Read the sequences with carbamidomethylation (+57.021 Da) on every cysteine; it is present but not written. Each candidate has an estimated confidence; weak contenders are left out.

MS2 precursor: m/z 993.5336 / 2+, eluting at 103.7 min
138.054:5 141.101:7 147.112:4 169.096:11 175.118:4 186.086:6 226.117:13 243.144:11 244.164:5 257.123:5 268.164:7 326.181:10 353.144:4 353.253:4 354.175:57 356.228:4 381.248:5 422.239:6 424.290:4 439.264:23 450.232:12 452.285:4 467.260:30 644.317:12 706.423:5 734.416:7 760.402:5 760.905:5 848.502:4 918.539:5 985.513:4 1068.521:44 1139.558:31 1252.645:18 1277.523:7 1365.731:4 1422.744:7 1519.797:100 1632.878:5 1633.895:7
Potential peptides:
#1 PAGQLPGLLAPAQQPSGPMR (near certain, 99%)
Mods: none
Monoisotopic mass: 1985.0517 Da
Precursor error: +0.5 ppm
Matched intensity: 88%
Cleavages seen: 11 of 19
Species: Sparus aurata
Observed mass: 1985.053 Da
Order taken from the database: P1-A2, P11-Q14, P15-M19
Fragment annotation: [(141.101, "a2"), (169.096, "b2"), (175.118, "y1"), (186.086, "internal GQ"), (226.117, "b3"), (257.123, "internal QQ"), (268.164, "internal LPG"), (326.181, "a4"), (354.175, "b4"), (381.248, "internal LPGL"), (439.264, "a5"), (450.232, "b5-NH3"), (452.285, "internal PGLLA"), (467.260, "b5"), (644.317, "y6"), (706.423, "a8"), (734.416, "b8"), (760.402, "y15++"), (760.905, "y15++ M+1"), (918.539, "b10"), (1068.521, "y10"), (1139.558, "y11"), (1252.645, "y12"), (1365.731, "y13"), (1422.744, "y14"), (1519.797, "y15"), (1632.878, "y16"), (1633.895, "y16 M+1")]

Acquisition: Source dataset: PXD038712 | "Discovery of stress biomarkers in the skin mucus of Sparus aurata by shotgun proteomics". Sample: Sparus aurata. Sample conditions: material: skin mucus; treatment: hypoxia. Cleavage enzyme: trypsin. The spectra were recorded on Q Exactive.